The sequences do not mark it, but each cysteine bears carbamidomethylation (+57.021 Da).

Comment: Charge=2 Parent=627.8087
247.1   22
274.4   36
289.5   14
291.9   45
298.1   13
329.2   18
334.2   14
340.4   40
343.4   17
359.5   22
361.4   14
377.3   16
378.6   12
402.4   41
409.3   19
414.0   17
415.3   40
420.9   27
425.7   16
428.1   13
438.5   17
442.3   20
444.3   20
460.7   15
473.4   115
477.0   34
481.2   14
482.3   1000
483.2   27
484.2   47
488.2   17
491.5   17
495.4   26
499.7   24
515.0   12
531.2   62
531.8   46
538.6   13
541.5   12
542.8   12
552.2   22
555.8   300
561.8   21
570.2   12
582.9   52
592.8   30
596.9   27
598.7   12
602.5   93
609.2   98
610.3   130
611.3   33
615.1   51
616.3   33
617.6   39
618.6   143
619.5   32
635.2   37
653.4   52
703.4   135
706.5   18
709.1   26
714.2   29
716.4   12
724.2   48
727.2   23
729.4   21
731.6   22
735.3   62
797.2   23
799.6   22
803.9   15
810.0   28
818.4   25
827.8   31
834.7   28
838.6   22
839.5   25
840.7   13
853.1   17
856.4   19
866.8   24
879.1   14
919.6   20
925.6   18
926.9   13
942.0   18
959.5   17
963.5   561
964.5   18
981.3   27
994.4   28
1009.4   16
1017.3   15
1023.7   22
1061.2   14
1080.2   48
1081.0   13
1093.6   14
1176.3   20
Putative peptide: SGFPYTAEQVR (99%)
Chemical formula: C56H83N15O18
Monoisotopic mass: 1253.6041 Da
Precursor error: -1.0 ppm
Bond coverage: 6 of 10
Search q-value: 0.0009
Measured neutral mass: 1253.603 Da
Stretches of unproven order: S1-G2, P4-Y5, A7-E8, V10-R11
Identified fragments: 274.4 is y2; 402.4 is y3; 473.4 is y8-H2O++; 482.3 is y8++; 552.2 is b5; 555.8 is y9++; 602.5 is y5; 618.6 is precursor-H2O++; 653.4 is b6; 703.4 is y6; 963.5 is y8

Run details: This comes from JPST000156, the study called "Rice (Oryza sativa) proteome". The specimen is from Oryza sativa. The sample: material: undifferentiated cultured cells; extract: tryptic digest; fraction: SCX fraction 2. Proteins were cut into peptides with trypsin. What were the spectra measured on? LTQ Orbitrap. Expect fragment mass errors of up to 0.5 m/z.